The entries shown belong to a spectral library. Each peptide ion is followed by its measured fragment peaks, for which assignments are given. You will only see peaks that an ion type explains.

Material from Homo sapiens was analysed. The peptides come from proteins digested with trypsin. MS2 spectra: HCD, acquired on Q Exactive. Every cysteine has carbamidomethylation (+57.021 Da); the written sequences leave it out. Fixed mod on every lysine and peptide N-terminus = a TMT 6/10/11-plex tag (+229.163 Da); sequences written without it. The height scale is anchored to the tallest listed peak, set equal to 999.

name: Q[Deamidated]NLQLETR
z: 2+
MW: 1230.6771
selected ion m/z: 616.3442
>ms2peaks
158.092 Th, 208 (y1-NH3)
175.119 Th, 384 (y1)
230.170 Th, 999 (whole tag)
259.139 Th, 157 (y2-NH3)
276.166 Th, 767 (y2)
331.217 Th, 128 (a1)
356.192 Th, 43 (internal-NLQ)
359.211 Th, 159 (b1)
445.258 Th, 35 (a2)
473.255 Th, 290 (b2)
558.343 Th, 155 (a3)
586.340 Th, 256 (b3)
607.337 Th, 33 (precursor-H2O++)
607.832 Th, 136 (precursor-NH3++)
629.323 Th, 32 (y5-NH3)
646.347 Th, 61 (y5)
686.405 Th, 75 (a4)
714.396 Th, 571 (b4)
759.433 Th, 118 (y6)
799.486 Th, 72 (a5)
827.481 Th, 216 (b5)
873.472 Th, 164 (y7)
928.531 Th, 48 (a6)
956.525 Th, 267 (b6)
Assignment confidence: 99%

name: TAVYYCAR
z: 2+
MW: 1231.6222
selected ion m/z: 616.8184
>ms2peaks
133.043 Th, 154 (imm. C(cam))
136.076 Th, 539 (imm. Y)
158.093 Th, 128 (y1-NH3)
175.119 Th, 472 (y1)
204.080 Th, 36 (internal-CA-CO)
229.129 Th, 93 (y2-NH3)
230.170 Th, 999 (whole tag)
232.075 Th, 73 (internal-CA)
246.155 Th, 83 (y2)
263.139 Th, 35 (internal-VY)
303.224 Th, 135 (a1)
324.101 Th, 75 (internal-YC)
331.218 Th, 258 (b1)
374.260 Th, 61 (a2)
389.160 Th, 204 (y3-NH3)
402.255 Th, 352 (b2)
473.329 Th, 174 (a3)
501.323 Th, 714 (b3)
552.223 Th, 102 (y4-NH3)
569.250 Th, 91 (y4)
607.812 Th, 38 (precursor-H2O++)
636.390 Th, 103 (a4)
664.387 Th, 732 (b4)
732.314 Th, 182 (y5)
799.452 Th, 80 (a5)
827.450 Th, 272 (b5)
831.378 Th, 106 (y6)
902.419 Th, 260 (y7)
959.487 Th, 39 (a6)
987.475 Th, 100 (b6)
Assignment confidence: 99%

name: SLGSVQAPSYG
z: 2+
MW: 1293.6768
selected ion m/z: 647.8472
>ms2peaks
136.076 Th, 813 (imm. Y)
141.102 Th, 36 (internal-AP-CO)
157.097 Th, 217 (internal-PS-CO)
167.081 Th, 171 (internal-PS-H2O)
169.097 Th, 75 (internal-AP)
185.092 Th, 315 (internal-PS)
223.107 Th, 191 (internal-SY-CO)
228.134 Th, 31 (internal-VQ)
230.170 Th, 920 (whole tag)
238.118 Th, 91 (internal-APS-H2O)
239.102 Th, 284 (y2)
251.102 Th, 112 (internal-SY)
256.129 Th, 37 (internal-APS)
317.201 Th, 186 (b1)
326.134 Th, 113 (y3)
402.290 Th, 47 (a2)
423.187 Th, 181 (y4)
430.285 Th, 161 (b2)
487.308 Th, 261 (b3)
546.343 Th, 118 (a4)
556.328 Th, 226 (b4-H2O)
574.339 Th, 837 (b4)
645.412 Th, 275 (a5)
655.396 Th, 145 (b5-H2O)
673.408 Th, 560 (b5)
773.474 Th, 186 (a6)
801.466 Th, 999 (b6)
844.511 Th, 41 (a7)
872.504 Th, 299 (b7)
1038.573 Th, 79 (b9-H2O)
Assignment confidence: 99%

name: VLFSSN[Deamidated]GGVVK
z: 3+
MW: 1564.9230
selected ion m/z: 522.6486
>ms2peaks
120.081 Th, 121 (imm. F)
145.061 Th, 42 (internal-N[Deamidated]G-CO)
173.056 Th, 49 (internal-N[Deamidated]G)
185.056 Th, 23 (internal-SN[Deamidated]-H2O)
203.066 Th, 18 (internal-SN[Deamidated])
230.077 Th, 66 (internal-N[Deamidated]GG)
230.170 Th, 375 (whole tag)
238.176 Th, 16 (y2++)
301.243 Th, 146 (a1)
317.110 Th, 17 (internal-SN[Deamidated]GG)
329.238 Th, 342 (b1)
359.249 Th, 16 (y1-NH3)
376.275 Th, 764 (y1)
414.327 Th, 43 (a2)
442.322 Th, 524 (b2)
475.344 Th, 999 (y2)
561.397 Th, 70 (a3)
574.413 Th, 58 (y3)
589.391 Th, 369 (b3)
631.434 Th, 70 (y4)
648.430 Th, 40 (a4)
658.412 Th, 126 (b4-H2O)
676.423 Th, 195 (b4)
688.456 Th, 56 (y5)
735.458 Th, 32 (a5)
745.445 Th, 87 (b5-H2O)
763.456 Th, 70 (b5)
878.482 Th, 59 (b6)
907.506 Th, 17 (a7)
917.492 Th, 18 (b7-H2O)
935.504 Th, 62 (b7)
964.529 Th, 43 (a8)
974.510 Th, 56 (b8-H2O)
992.525 Th, 176 (b8)
Assignment confidence: 99%